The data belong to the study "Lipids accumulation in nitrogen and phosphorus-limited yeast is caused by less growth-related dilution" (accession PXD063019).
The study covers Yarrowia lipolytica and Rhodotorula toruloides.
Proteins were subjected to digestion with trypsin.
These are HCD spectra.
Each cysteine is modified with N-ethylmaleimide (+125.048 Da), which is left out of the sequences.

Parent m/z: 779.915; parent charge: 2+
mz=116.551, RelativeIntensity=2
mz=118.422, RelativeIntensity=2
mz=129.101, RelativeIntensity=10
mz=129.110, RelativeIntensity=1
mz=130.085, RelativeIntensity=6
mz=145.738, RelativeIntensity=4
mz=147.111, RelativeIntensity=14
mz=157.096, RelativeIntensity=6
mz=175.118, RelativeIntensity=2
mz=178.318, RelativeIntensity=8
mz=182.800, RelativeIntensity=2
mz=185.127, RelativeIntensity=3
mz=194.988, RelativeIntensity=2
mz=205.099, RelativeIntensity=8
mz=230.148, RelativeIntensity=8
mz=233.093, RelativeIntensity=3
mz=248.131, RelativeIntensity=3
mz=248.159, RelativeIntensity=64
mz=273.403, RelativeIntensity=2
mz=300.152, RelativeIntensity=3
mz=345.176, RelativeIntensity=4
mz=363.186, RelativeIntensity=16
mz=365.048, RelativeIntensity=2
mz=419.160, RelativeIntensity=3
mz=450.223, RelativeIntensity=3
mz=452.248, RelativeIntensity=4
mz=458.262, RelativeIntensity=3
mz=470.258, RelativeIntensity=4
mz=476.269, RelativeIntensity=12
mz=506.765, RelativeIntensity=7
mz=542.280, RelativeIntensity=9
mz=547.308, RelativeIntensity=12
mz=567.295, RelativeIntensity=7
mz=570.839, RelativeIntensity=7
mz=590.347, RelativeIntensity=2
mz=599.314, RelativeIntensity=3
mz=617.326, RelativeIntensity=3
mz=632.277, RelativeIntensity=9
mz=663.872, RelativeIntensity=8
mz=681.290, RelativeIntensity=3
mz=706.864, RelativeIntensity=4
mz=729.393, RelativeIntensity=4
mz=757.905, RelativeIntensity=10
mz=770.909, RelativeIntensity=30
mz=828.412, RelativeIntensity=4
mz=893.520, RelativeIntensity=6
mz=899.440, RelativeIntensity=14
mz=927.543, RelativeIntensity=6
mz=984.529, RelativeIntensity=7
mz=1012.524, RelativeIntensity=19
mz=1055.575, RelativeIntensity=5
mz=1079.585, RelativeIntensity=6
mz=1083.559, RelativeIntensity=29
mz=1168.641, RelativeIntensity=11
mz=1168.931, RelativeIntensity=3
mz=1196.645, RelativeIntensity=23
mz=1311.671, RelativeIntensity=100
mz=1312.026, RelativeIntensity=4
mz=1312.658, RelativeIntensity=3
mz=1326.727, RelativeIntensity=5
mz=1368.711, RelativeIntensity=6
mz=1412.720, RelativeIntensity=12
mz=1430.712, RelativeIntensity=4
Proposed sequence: TMGEGRPVAIALDTK
Probability correct: 0.99
Molecular formula: C66H115N19O22S; Matched intensity: 82%; Measured neutral mass: 1557.815 Da; Order not fixed by the main ion series: G3-E4, G5-R6, P7-V8
Peaks accounted for:
| m/z | ion |
|---|---|
| 129.10 | y1-H2O |
| 130.09 | y1-NH3 |
| 147.11 | y1 |
| 185.13 | internal AI |
| 205.10 | a2 |
| 230.15 | y2-H2O |
| 233.09 | b2 |
| 248.16 | y2 |
| 300.15 | internal ALD |
| 345.18 | y3-H2O |
| 363.19 | y3 |
| 419.16 | b4 |
| 450.22 | b9++ |
| 458.26 | y4-H2O |
| 476.27 | y4 |
| 506.77 | b10++ |
| 542.28 | b11++ |
| 547.31 | y5 |
| 570.84 | y11++ |
| 632.28 | b6 |
| 663.87 | y13++ |
| 706.86 | b14++ |
| 729.39 | y14++ |
| 770.91 | prec-H2O++ |
| 828.41 | b8 |
| 899.44 | b9 |
| 927.54 | y9 |
| 984.53 | a10 |
| 1012.52 | b10 |
| 1083.56 | b11 |
| 1168.64 | a12 |
| 1196.65 | b12 |
| 1311.67 | b13 |
| 1326.73 | y13 |
| 1412.72 | b14 |